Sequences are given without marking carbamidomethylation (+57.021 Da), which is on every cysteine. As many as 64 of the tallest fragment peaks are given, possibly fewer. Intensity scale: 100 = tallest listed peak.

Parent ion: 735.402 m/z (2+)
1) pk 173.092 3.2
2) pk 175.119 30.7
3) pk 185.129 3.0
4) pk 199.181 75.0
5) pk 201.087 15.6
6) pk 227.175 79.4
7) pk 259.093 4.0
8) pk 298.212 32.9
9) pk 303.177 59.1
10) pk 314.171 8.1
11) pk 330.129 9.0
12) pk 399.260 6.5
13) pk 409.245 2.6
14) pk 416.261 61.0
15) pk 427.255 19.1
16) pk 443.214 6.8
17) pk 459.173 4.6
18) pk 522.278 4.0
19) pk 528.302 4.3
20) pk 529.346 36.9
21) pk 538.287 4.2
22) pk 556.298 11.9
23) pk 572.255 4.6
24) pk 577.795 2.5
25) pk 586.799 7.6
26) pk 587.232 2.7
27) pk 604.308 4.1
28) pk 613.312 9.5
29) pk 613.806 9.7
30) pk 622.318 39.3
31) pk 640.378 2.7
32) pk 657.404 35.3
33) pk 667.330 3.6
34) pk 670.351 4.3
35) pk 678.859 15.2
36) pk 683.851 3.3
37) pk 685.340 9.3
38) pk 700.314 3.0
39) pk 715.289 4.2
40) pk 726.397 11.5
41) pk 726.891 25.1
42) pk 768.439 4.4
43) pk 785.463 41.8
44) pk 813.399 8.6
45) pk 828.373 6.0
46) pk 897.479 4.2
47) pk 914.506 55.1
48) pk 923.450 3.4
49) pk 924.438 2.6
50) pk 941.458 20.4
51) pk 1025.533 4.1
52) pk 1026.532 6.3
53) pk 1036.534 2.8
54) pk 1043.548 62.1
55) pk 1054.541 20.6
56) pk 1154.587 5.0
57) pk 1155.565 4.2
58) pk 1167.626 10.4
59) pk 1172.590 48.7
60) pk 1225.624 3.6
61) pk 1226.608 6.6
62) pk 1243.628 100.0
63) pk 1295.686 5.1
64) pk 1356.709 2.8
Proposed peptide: LLAEEEQQLLQR
Confidence: 99%
Mods: none
Assignments: internal AE-CO = 173.092, y1 = 175.119, internal LA = 185.129, a2 = 199.181, internal AE = 201.087, b2 = 227.175, internal EE = 259.093, b3 = 298.212, y2 = 303.177, internal LAE = 314.171, internal AEE = 330.129, a4 = 399.260, b4-H2O = 409.245, y3 = 416.261, b4 = 427.255, internal LAEE = 443.214, internal AEEE = 459.173, y8^2 = 522.278, a5 = 528.302, y4 = 529.346, b5-H2O = 538.287, b5 = 556.298, y9-H2O^2 = 577.795, y9^2 = 586.799, y10-H2O^2 = 613.312, y10-NH3^2 = 613.806, y10^2 = 622.318, y5-NH3 = 640.378, y5 = 657.404, b6-H2O = 667.330, y11-NH3^2 = 670.351, y11^2 = 678.859, b6 = 685.340, precursor-H2O^2 = 726.397, precursor-NH3^2 = 726.891, y6-NH3 = 768.439, y6 = 785.463, b7 = 813.399, y7-NH3 = 897.479, y7 = 914.506, b8-H2O = 923.450, b8-NH3 = 924.438, b8 = 941.458, y8-H2O = 1025.533, b9-H2O = 1036.534, y8 = 1043.548, b9 = 1054.541, y9-H2O = 1154.587, y9-NH3 = 1155.565, b10 = 1167.626, y9 = 1172.590, y10-H2O = 1225.624, y10-NH3 = 1226.608, y10 = 1243.628, b11 = 1295.686, y11 = 1356.709

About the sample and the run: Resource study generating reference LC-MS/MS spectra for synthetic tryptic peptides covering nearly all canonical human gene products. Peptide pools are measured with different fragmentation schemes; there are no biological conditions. Recorded for this sample: run type: standard. Frag. method: HCD. No biological sample was used; the peptides were synthesised.